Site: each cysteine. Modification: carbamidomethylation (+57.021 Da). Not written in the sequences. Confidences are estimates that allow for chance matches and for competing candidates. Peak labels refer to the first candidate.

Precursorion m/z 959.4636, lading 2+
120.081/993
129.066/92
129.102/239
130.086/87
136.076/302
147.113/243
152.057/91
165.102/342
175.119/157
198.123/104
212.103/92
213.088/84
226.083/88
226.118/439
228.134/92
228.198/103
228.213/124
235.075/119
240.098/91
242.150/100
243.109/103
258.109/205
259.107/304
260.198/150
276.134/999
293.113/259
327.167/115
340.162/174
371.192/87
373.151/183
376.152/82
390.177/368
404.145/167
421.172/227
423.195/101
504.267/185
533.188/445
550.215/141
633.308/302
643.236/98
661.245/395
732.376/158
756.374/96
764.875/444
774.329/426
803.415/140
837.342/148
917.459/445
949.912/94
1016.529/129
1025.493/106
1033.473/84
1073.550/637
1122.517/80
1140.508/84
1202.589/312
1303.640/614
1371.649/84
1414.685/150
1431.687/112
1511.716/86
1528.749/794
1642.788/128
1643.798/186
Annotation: y1 +K = 147.113 | y2 +I = 260.198 | y4 +DE = 504.267 | y5 +E = 633.308 | y6 +V = 732.376 | y7 +A = 803.415 | y8 +N = 917.459 | y9 +V = 1016.529 | y10 +G = 1073.550 | y11 +E = 1202.589 | y12 +T = 1303.640 | y13 +Q = 1431.687 | y14 +P = 1528.749 | y14^2 = 764.875 | y15 +N = 1642.788 | b2 +FQ = 276.134 | b3 +N = 390.177 | y1-H2O = 129.102 | y1-NH3 = 130.086 | y14-NH3 = 1511.716 | b2-NH3 = 259.107 | b3-NH3 = 373.151 | internal PQ-CO = 198.123 | internal NP = 212.103 | internal PQ = 226.118 | internal QN = 243.109 | internal PQT = 327.167 | internal QNP = 340.162 | imm. F = 120.081 | y15 13C = 1643.798
Proposed sequence: FQNPQTEGVNAVEDEIK - almost certain
Modifications: none | Formula: C82H128N22O31 | Monoisotopic mass: 1916.9116 Da | Mass error: +0.6 ppm | Matched intensity: 63% | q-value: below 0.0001 | Protein match: AP2-associated protein kinase 1 (AAK1, Q2M2I8) | Observed mass: 1916.913 Da

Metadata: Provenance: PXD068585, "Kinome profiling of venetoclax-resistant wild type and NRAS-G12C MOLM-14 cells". Sampled organism(s): Homo sapiens. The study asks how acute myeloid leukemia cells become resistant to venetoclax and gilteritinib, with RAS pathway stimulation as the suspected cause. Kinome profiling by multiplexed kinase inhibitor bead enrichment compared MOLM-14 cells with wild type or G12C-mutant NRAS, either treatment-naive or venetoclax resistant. The sample: strain: MOLM-14; material: cells; genotype: NRAS G12C; extract: multiplexed kinase inhibitor bead enrichment. Proteins were digested with trypsin. Which instrument and fragmentation? Q Exactive HF and HCD.